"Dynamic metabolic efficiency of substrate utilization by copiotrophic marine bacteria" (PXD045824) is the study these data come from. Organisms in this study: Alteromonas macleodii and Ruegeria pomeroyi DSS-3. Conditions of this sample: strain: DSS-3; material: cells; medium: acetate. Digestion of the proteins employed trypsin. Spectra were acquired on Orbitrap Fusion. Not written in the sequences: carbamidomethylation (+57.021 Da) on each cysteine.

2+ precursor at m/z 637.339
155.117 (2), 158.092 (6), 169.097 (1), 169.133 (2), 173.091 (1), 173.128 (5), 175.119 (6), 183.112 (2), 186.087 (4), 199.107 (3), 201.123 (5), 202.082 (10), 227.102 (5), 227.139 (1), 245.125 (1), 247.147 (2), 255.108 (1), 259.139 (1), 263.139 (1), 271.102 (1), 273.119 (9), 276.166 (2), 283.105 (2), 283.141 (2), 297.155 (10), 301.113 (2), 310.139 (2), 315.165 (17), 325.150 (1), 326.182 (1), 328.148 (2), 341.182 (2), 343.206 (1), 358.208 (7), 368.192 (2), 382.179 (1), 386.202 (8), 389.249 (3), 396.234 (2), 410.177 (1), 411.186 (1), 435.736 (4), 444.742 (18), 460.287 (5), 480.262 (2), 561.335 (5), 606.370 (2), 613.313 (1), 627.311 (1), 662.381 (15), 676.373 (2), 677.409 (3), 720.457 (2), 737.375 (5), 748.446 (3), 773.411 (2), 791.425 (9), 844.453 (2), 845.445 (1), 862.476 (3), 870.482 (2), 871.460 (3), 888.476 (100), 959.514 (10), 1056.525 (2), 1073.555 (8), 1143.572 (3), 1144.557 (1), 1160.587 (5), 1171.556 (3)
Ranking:
1. LSNAPETTALTR (99%)
Monoisotopic mass: 1272.6674 Da
Cleavages seen: 11 of 11
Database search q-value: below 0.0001
Taxon: Ruegeria pomeroyi
Measured neutral mass: 1272.663 Da
Fragment matches:
175.119 → y1
276.166 → y2
389.249 → y3
460.287 → y4
561.335 → y5
662.381 → y6
791.425 → y7
888.476 → y8
444.742 → y8++
959.514 → y9
480.262 → y9++
1073.555 → y10
1160.587 → y11
201.123 → b2
315.165 → b3
386.202 → b4
158.092 → y1-NH3
259.139 → y2-NH3
773.411 → y7-H2O
435.736 → y8-H2O++
1056.525 → y10-NH3
183.112 → b2-H2O
297.155 → b3-H2O
368.192 → b4-H2O
173.128 → a2
358.208 → a4
169.097 → int AP
173.091 → int TA
186.087 → int NA
199.107 → int PE-CO
227.102 → int PE
283.141 → int NAP
310.139 → int PET-H2O
328.148 → int PET
Likely also present: SGGAHSVSVFPAR/2 at m/z 636.33, with b3 202.082, b4 273.119, y3 343.206, b5 410.177, y6 676.373, y8 862.476